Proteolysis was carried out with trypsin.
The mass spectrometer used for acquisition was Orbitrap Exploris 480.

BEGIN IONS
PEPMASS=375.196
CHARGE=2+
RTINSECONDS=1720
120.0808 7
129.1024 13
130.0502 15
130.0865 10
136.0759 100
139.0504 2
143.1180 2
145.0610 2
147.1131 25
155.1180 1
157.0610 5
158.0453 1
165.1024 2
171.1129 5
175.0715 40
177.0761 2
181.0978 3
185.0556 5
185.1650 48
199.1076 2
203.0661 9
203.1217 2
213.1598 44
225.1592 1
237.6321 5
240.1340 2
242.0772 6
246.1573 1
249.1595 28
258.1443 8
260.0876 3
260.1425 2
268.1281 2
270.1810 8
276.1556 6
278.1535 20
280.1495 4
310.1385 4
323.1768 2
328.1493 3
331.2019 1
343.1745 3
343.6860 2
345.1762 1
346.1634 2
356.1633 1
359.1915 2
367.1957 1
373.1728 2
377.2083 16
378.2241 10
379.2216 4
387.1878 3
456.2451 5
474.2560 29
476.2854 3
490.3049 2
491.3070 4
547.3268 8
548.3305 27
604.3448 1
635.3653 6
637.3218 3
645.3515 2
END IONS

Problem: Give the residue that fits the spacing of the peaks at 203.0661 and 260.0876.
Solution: Delta = 57.0215; match: glycine (G) (residue mass 57.0215).

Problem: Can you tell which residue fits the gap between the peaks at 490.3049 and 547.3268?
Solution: The gap comes to 57.0219. The residue that fits is glycine (G), residue mass 57.0215.

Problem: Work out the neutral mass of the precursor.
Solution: Computed: 748.377 Da. Method: (m/z − 1.00728) × 2.

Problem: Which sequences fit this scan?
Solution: {"DSGLVMK": "very high, 98%"}

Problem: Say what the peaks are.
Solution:
129.10  y(1)-H2O
130.09  y(1)-NH3
147.11  y(1)
175.07  a(2)
185.06  b(2)-H2O
203.07  b(2)
240.13  internal-SGL-H2O
242.08  b(3)-H2O
258.14  internal-SGL
260.09  b(3)
260.14  y(2)-H2O
270.18  internal-GLV
278.15  y(2)
345.18  a(4)
373.17  b(4)
490.30  y(4)
547.33  y(5)

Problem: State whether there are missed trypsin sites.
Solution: No site was missed.

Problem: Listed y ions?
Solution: y1, y2, y4 and y5.

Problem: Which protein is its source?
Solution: Glucoamylase (glaA, P36914, Aspergillus oryzae), residues 82 to 88.